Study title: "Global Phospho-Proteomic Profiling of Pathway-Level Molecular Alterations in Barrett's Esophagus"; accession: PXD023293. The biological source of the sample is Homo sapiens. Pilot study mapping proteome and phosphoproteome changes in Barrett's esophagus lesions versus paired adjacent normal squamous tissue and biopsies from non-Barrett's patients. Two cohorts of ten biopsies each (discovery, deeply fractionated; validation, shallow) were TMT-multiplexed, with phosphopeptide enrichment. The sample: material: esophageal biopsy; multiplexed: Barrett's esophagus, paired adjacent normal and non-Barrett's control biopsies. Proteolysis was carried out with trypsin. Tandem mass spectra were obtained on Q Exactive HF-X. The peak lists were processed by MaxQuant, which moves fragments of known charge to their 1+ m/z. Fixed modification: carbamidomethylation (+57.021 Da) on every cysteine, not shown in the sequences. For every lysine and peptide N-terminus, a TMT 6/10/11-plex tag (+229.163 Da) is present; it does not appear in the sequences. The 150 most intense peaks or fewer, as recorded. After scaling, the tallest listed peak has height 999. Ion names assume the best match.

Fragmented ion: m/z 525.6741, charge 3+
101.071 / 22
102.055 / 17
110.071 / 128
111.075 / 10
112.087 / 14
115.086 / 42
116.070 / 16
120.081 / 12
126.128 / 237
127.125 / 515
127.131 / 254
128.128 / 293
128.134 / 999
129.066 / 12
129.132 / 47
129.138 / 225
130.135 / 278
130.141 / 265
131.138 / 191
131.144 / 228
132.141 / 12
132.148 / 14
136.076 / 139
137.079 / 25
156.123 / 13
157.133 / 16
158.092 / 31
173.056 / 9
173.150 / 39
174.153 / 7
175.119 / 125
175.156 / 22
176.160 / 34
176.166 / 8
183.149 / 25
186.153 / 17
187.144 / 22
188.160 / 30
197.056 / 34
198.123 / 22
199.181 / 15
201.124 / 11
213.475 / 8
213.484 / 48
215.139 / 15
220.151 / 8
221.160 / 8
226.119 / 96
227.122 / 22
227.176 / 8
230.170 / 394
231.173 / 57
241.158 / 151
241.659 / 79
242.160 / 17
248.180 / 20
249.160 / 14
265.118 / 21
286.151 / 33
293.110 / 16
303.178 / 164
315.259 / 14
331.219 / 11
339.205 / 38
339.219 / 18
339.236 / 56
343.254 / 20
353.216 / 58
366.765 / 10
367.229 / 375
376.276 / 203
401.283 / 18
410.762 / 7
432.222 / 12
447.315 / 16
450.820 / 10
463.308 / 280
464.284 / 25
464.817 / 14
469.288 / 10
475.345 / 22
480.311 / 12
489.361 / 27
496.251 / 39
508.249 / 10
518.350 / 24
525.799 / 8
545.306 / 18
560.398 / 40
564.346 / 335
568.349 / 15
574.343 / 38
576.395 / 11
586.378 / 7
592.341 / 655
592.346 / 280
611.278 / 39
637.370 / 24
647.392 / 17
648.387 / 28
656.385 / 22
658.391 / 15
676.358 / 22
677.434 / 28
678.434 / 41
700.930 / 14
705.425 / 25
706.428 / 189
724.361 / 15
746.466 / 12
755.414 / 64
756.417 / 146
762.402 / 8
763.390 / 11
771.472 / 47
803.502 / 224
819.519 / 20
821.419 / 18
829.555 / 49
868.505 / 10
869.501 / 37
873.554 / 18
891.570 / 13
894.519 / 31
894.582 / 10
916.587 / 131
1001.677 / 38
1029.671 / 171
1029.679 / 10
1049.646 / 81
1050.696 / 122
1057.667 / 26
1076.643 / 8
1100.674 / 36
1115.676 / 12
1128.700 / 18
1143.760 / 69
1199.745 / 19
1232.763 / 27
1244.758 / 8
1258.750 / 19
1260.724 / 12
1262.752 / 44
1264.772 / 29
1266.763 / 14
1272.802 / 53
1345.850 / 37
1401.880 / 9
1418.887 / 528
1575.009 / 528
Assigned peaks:
mz,ion
102.055,Imm-E
126.128,tag reporter
127.125,tag reporter
127.131,tag reporter
128.128,tag reporter
128.134,tag reporter
129.132,tag reporter
129.138,tag reporter
130.135,tag reporter
130.141,tag reporter
131.138,tag reporter
131.144,tag reporter
132.141,tag reporter isotope
132.148,tag reporter isotope
230.170,intact tag
231.173,intact tag isotope
315.259,a1
343.254,b1
376.276,y1
447.315,y2
464.817,b4++
518.350,y3
647.392,y4
746.466,y5
829.555,b3
1029.671,a5
1057.667,b5
1128.700,b6
1199.745,b7
1232.763,y7
1575.009,precursor
Leading candidate: LKEVEAAK - strong, 90%
Elemental formula: C63[13C]12H130N13[15N]3O19
Matched intensity: 45%
Bonds covered: 6 of 7
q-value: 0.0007
Protein match: Protein kinase C and casein kinase substrate in neurons protein 2 (PACSIN2, Q9UNF0)
Position in protein: 149-156
Protein's organism: Homo sapiens
Order not shown by the fragments: K2-E3